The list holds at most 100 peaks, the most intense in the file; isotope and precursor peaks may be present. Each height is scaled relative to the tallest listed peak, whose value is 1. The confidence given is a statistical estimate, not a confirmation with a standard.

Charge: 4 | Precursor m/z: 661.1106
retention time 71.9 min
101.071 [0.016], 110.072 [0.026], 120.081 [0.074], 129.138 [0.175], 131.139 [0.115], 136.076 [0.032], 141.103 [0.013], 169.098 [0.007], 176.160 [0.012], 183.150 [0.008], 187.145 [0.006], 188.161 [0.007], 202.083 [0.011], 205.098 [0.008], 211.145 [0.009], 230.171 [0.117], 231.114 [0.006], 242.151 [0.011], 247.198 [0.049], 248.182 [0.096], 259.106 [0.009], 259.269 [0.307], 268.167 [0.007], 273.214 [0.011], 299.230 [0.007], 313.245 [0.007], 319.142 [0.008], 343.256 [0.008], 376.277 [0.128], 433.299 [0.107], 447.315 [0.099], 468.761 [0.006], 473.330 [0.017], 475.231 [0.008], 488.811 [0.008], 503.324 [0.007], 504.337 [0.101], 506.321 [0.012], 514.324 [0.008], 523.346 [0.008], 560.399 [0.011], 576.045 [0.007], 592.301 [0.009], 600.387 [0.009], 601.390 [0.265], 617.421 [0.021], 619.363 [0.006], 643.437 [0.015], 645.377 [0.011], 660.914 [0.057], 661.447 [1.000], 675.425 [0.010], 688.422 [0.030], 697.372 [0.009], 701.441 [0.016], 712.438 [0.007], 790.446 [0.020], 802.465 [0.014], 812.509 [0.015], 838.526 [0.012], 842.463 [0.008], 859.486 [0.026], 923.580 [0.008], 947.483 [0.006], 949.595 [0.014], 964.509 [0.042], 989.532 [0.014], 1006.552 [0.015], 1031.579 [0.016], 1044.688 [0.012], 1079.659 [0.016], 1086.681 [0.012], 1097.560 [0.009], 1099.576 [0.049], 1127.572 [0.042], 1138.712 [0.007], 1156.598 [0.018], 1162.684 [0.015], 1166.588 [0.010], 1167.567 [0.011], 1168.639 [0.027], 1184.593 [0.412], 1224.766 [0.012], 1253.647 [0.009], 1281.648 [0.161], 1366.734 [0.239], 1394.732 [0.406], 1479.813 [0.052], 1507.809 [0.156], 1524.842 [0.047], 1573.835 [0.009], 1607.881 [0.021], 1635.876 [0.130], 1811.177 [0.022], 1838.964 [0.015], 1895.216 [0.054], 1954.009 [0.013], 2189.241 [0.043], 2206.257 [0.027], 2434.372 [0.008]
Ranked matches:
1) (+229.16)-RQFESSYGPLLQFGNSPAGK(+229.16) (confident)
Modified residues: a TMT 6/10/11-plex tag on the N-terminus and a TMT 6/10/11-plex tag on K20
Elemental formula: C114[13C]8H187N29[15N]2O34
Calculated monoisotopic mass: 2640.4066 Da
Precursor error: +2.5 ppm
Intensity explained: 58%
Bonds covered: 15 of 19
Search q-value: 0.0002
Precursor neutral mass: 2640.413 Da
Assignments: imm Q at 101.071, imm F at 120.081, reporter at 129.138, reporter at 131.139, imm Y at 136.076, int PA-CO at 141.103, int PA at 169.098, int PL-CO at 183.150, int NS at 202.083, int FG at 205.098, int PL at 211.145, tag ion at 230.171, int LQ at 242.151, int GNS at 259.106, int GPL at 268.167, int FGN at 319.142, y1 at 376.277, y2 at 433.299, y3 at 504.337, y4 at 601.390, y5 at 688.422, b4 at 790.446, y6 at 802.465, y7-NH3 at 842.463, y7 at 859.486, b6-NH3 at 947.483, b6 at 964.509, y8-NH3 at 989.532, y8 at 1006.552, a7 at 1099.576, b7 at 1127.572, a8 at 1156.598, b8-H2O at 1166.588, b8-NH3 at 1167.567, b8 at 1184.593, a9 at 1253.647, b9 at 1281.648, a10 at 1366.734, b10 at 1394.732, a11 at 1479.813, b11 at 1507.809, a12 at 1607.881, b12 at 1635.876, b15 at 1954.009

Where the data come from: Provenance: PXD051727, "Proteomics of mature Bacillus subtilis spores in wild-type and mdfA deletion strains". Source organism: Bacillus subtilis PY79. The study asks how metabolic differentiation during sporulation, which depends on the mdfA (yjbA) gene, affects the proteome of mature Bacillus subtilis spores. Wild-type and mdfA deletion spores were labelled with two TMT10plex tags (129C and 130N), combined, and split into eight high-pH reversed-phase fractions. Sample details: strain: PY79; material: mature spores; extract: high pH reversed-phase peptide fraction; fraction: 7. The digest was prepared with trypsin. These spectra were measured on Orbitrap Fusion.